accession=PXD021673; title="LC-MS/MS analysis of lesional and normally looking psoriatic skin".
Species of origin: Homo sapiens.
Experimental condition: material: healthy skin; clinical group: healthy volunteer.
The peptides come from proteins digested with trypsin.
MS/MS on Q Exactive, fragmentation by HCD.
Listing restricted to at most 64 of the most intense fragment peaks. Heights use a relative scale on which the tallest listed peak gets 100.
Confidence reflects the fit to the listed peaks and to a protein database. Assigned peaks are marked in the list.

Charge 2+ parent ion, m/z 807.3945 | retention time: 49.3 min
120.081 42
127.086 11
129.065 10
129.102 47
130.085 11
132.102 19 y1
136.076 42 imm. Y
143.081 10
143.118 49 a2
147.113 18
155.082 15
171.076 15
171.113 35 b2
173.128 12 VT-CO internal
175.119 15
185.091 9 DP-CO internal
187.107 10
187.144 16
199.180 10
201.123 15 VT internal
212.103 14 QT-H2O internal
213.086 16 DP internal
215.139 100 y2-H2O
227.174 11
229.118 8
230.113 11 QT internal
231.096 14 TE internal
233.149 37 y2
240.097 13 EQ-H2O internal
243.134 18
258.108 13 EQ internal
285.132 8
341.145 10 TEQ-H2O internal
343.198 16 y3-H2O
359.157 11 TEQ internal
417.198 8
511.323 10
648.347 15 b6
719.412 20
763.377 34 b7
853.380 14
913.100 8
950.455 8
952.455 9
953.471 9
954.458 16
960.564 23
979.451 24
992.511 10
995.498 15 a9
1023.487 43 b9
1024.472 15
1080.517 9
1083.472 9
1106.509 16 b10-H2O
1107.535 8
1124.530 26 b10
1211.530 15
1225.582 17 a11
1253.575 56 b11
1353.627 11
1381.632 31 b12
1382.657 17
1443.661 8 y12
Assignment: AVTGYRDPYTEQTI, 99%
Chemical formula: C71H108N18O25 | Cleavages seen: 8 of 13 | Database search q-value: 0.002 | Source protein: Plectin (PLEC, Q15149) | Protein positions: 3904-3917 | Protein's organism: Homo sapiens | Specificity: one end was not made by the enzyme | Order not fixed by the main ion series: A1-V2, T3-R6, P8-Y9